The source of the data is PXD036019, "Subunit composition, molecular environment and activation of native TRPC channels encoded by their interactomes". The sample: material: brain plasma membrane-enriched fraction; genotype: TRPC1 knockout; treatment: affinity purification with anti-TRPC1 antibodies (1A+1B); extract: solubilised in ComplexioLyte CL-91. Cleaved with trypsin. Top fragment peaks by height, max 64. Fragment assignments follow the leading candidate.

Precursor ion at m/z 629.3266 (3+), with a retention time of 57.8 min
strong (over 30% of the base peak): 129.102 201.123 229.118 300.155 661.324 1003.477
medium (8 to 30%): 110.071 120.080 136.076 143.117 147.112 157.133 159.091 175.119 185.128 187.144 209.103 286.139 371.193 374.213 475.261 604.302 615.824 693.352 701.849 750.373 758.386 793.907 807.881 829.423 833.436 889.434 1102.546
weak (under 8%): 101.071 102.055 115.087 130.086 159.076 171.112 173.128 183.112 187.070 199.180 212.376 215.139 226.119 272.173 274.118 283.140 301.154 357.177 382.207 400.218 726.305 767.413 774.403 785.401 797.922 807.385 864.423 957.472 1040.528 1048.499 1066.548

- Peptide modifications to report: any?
  Modified: yes (formylation on S11).

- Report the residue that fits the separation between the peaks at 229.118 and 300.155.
  The spacing of 71.037 matches alanine (A), whose residue mass is 71.037.

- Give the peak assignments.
  y_1 +R (175.119), y_3 +AQ (374.213), y_4 +T (475.261), y_5 +E (604.302), y_6 +G (661.324), y_7 +L (774.403), y_8 +S[+27.9949] (889.434), y_9 +N (1003.477), y_10 +V (1102.546), y_11++ +K (615.824), y_13++ +GD (701.849), y_14++ +L (758.386), y_15++ +A (793.907), y_16++ +A (829.423), b_2 +DL (229.118), b_3 +A (300.155), b_4 +A (371.193), y_15-NH3++ (785.401), a_2 (201.123), LG-CO internal (143.117), LA-CO internal (157.133), GE-CO internal (159.076), LG internal (171.112), LA internal (185.128), GE internal (187.070), LGD internal (286.139), GDK internal (301.154), ALGD internal (357.177), GDKV internal (400.218), immonium Q (101.071), immonium E (102.055)

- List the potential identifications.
  DLAALGDKVNS[+27.9949]LGETAQR
Posterior probability: 90%